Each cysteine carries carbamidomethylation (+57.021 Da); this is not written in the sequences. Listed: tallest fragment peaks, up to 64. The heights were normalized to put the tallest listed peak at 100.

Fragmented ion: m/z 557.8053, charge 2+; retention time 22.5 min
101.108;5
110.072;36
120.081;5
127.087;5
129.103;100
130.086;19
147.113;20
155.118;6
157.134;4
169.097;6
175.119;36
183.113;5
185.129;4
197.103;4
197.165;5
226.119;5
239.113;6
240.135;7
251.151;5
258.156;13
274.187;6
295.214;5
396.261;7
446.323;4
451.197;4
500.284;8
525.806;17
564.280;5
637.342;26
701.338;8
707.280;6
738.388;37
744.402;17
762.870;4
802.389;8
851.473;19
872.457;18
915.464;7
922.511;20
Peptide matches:
1. KALTHLEM[Oxidation]R (99%)
Mods: oxidation on M8 | Calculated monoisotopic mass: 1113.5965 Da | Mass error: -0.4 ppm | Matched intensity: 51% | Cleavages seen: 6 of 8 | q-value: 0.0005 | Neutral mass: 1113.596 Da
Peaks accounted for:
- 101.108: a1
- 110.072: H immonium
- 175.119: y1
- 183.113: b2-NH3
- 258.156: y2-CH4SO
- 295.214: b3-H2O
- 396.261: b4-H2O
- 451.197: y3
- 500.284: y4-CH4SO
- 525.806: precursor-CH4SO(2+)
- 564.280: y4
- 637.342: y5-CH4SO
- 701.338: y5
- 738.388: y6-CH4SO
- 802.389: y6
- 851.473: y7-CH4SO
- 915.464: y7
- 922.511: y8-CH4SO

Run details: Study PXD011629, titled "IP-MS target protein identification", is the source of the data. Recorded for this sample: material: SDS-PAGE gel band of immunoprecipitate; treatment: immunoprecipitation with monoclonal antibody; extract: antibody pull-down, in-gel digest. The peptides result from digestion with trypsin. Peptides were fragmented with HCD.